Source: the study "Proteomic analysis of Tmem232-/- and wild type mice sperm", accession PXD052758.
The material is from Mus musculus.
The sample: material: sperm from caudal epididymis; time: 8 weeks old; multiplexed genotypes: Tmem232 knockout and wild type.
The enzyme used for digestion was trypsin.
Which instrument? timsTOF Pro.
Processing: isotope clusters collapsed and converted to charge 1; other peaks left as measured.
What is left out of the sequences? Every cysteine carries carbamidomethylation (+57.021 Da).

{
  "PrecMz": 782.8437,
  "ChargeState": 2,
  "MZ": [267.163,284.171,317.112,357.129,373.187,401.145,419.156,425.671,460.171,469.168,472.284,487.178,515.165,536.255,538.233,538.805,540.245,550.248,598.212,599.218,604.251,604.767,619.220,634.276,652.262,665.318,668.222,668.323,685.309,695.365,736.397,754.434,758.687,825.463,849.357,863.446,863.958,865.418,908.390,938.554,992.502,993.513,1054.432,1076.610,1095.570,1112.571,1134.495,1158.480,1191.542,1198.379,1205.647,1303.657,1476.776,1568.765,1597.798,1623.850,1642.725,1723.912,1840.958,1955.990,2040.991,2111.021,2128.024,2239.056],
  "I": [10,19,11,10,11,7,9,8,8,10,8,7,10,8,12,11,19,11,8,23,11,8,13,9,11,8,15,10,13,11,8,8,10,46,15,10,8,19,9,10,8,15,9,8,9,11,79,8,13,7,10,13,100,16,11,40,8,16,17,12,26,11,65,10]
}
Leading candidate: DMIAPENEEVMMR, 90%
Modifications: none; Chemical formula: C63H105N17O23S3; Calculated monoisotopic mass: 1563.6731 Da; Mass error: -0.2 ppm; Share of listed intensity explained: 10%; Backbone bonds with an ion: 3 of 12; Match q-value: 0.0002; Species: Mus musculus; Precursor neutral mass: 1563.673 Da; Residues whose order the peaks leave open: D1-A4, P5-E6, N7-E8, E9-R13
Marked peaks: 665.318 (y5) | 908.390 (y7) | 1134.495 (y9)